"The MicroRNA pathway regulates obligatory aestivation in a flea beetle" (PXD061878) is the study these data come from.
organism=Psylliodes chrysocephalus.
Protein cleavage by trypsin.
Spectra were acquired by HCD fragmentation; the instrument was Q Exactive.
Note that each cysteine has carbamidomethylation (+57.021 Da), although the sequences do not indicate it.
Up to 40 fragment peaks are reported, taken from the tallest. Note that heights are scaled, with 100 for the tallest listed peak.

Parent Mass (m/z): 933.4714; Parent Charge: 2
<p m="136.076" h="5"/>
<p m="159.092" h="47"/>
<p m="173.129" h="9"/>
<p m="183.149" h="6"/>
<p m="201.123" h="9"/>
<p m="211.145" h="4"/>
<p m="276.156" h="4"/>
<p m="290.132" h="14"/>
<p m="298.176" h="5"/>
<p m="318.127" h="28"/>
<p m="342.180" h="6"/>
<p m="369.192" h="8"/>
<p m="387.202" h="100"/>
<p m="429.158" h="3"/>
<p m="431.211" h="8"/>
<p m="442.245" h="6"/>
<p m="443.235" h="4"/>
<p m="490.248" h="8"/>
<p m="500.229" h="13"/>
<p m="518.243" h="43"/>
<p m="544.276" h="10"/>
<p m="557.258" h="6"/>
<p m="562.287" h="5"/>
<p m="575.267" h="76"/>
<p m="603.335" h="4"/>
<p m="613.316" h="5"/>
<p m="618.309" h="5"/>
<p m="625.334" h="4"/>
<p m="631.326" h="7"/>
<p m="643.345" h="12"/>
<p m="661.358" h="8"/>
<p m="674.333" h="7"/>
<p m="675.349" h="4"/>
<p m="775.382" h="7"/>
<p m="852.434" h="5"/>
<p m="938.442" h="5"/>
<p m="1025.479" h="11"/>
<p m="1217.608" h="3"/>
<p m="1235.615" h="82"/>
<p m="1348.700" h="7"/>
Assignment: SIWMIPISYTVPSDEK
Probability correct: 99%
PTMs: none
Cleavages seen: 10 of 15
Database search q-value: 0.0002
Protein match: Aminopeptidase (PSYICH_LOCUS12118, A0A9P0D8E9)
Position in protein: 538-553
Organism: Psylliodes chrysocephalus
Measured neutral mass: 1864.928 Da
Matched peaks:
b3: 387.202
y11: 1235.615
y5: 575.267
immonium W: 159.092
b4: 518.243
int WM: 318.127
int WM-CO: 290.132
b4-H2O: 500.229
y9: 1025.479
a2: 173.129
b2: 201.123
int PISYTV: 661.358
a4: 490.248
int IWM: 431.211
b3-H2O: 369.192
y6: 674.333
b5: 631.326
y7: 775.382
y12: 1348.700
int IP-CO: 183.149
y5-H2O: 557.258
int PISYT: 562.287
b5-H2O: 613.316
immonium Y: 136.076
y8: 938.442
int PIS: 298.176
y11++: 618.309
int IP: 211.145
y2: 276.156
a5: 603.335
y11-H2O: 1217.608